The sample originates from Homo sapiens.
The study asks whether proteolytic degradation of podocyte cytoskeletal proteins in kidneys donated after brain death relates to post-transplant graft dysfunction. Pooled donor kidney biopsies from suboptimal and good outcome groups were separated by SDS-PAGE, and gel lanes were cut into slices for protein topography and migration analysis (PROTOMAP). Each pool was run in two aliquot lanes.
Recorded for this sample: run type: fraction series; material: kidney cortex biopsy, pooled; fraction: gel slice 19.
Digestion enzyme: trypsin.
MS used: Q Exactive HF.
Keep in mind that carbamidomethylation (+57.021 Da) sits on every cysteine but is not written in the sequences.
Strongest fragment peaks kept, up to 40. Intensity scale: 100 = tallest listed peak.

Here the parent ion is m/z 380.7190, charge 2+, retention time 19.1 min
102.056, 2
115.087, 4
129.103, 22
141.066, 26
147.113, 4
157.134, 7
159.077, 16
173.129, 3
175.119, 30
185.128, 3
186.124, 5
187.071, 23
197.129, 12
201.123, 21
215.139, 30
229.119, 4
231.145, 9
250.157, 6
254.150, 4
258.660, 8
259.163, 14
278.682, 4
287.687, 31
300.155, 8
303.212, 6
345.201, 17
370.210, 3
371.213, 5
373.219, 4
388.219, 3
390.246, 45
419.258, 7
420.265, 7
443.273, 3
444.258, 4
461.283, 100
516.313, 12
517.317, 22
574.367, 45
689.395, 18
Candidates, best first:
1. ADLASKR (firm)
Modified residues: none
Monoisotopic mass: 759.4239 Da
Explained intensity: 67%
Cleavages seen: 6 of 6
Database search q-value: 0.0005
Order taken from the database: none
Peaks accounted for:
175.119 y1
303.212 y2
390.246 y3
461.283 y4
231.145 y4^2+
574.367 y5
287.687 y5^2+
689.395 y6
345.201 y6^2+
187.071 b2
300.155 b3
373.219 y3-NH3
443.273 y4-H2O
444.258 y4-NH3
278.682 y5-H2O^2+
159.077 a2
157.134 internal-LA-CO
185.128 internal-LA
201.123 internal-DL-CO
229.119 internal-DL